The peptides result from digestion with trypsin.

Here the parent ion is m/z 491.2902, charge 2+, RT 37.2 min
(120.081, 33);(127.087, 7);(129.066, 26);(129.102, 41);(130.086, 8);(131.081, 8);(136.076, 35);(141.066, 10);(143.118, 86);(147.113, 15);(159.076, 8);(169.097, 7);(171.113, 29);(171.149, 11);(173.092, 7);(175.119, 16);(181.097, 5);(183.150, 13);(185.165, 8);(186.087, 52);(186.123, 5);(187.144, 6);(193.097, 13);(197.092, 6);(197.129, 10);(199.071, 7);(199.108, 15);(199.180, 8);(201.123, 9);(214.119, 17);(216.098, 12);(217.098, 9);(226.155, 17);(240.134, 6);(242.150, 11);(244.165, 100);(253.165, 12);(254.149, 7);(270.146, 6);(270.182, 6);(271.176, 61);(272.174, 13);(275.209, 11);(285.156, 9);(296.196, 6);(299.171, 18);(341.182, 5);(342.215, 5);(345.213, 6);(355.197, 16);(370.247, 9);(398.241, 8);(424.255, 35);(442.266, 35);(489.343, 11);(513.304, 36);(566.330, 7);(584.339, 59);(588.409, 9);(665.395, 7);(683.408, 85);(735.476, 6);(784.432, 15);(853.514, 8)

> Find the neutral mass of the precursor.
From (m/z − 1.00728) × 2 we get 980.566 Da.

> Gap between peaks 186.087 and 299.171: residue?
The separation is 113.084, consistent with leucine or isoleucine (L/I) at residue mass 113.084.

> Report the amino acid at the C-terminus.
K (lysine).

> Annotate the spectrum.
b2 = 129.066, y1-H2O = 129.102, y1-NH3 = 130.086, int GI-CO = 143.118, y1 = 147.113, int AP = 169.097, int GI = 171.113, int PT-H2O = 181.097, b3 = 186.087, int PT = 199.108, y2-H2O = 226.155, int AAP = 240.134, int AGI = 242.150, y2 = 244.165, int APT = 270.146, int GIV = 270.182, a4 = 271.176, b4 = 299.171, int AAPT = 341.182, y3 = 345.213, a5 = 370.247, b5 = 398.241, y4-H2O = 424.255, y4 = 442.266, y5 = 513.304, y6-H2O = 566.330, y6 = 584.339, y7-H2O = 665.395, y7 = 683.408, y9 = 853.514

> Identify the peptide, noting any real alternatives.
GAGIVAAPTPK
ID confidence: very strong

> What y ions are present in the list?
y1, y2, y3, y4, y5, y6, y7 and y9.

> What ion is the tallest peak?
For m/z 244.165, the assignment is y2: the last 2 residues (PK), charge 1+.